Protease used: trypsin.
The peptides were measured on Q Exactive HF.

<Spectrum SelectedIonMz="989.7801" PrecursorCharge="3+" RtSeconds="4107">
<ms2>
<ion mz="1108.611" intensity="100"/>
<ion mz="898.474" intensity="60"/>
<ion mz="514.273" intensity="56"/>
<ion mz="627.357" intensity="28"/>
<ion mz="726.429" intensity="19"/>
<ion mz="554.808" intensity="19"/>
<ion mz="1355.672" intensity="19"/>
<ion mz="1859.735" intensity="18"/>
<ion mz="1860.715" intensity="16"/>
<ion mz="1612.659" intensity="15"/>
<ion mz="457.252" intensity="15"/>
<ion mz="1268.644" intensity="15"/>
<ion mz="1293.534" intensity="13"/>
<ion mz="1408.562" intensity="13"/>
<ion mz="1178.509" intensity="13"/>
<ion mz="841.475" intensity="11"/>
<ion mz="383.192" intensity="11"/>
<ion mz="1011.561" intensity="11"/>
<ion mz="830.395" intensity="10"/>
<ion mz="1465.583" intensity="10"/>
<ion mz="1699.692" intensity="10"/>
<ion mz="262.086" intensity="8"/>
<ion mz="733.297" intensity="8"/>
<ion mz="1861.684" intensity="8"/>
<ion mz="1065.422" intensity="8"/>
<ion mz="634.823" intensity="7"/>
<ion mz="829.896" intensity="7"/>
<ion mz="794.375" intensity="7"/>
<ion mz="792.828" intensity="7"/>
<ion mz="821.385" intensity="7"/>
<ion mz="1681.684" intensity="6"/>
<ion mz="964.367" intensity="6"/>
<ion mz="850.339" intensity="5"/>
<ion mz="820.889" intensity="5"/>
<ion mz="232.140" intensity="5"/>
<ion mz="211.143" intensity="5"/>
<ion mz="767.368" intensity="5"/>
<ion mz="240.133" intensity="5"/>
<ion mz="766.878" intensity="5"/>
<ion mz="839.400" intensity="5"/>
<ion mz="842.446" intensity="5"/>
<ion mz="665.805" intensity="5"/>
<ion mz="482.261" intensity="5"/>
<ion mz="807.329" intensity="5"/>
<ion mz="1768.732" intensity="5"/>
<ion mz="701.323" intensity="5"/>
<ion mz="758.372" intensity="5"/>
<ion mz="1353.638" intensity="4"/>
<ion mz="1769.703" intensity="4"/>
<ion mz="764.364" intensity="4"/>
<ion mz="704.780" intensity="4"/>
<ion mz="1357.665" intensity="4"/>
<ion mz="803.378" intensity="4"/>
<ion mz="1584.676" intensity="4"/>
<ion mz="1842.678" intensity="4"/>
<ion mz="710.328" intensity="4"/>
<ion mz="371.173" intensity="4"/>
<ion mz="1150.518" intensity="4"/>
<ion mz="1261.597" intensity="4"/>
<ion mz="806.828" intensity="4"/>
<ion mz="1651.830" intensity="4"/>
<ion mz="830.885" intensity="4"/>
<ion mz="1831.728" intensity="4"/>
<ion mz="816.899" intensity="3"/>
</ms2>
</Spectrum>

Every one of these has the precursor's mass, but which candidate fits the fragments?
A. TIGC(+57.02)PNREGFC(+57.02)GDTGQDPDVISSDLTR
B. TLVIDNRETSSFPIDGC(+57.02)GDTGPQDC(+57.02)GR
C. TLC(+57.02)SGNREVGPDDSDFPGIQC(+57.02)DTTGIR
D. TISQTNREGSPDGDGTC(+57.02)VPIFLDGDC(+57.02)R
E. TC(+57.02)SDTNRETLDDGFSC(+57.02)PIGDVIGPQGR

The answer is E.

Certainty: 99%
Annotation: 211.143 (int. PI); 232.140 (y2); 262.086 (b2); 371.173 (int. C(+57.02)PI); 383.192 (int. PIGD); 457.252 (y4); 482.261 (int. PIGDV); 514.273 (y5); 554.808 (y11++); 627.357 (y6); 634.823 (y12++); 704.780 (b12++); 726.429 (y7); 733.297 (b13++); 806.828 (b14++); 807.329 (b14++ M+1); 850.339 (b15++); 898.474 (y9); 964.367 (b8); 1011.561 (y10); 1065.422 (b9); 1108.611 (y11); 1150.518 (a10); 1178.509 (b10); 1268.644 (y12); 1293.534 (b11); 1353.638 (y25++); 1355.672 (y13); 1408.562 (b12); 1465.583 (b13); 1612.659 (b14); 1681.684 (b15-H2O); 1699.692 (b15); 1831.728 (a16); 1842.678 (b16-NH3); 1859.735 (b16)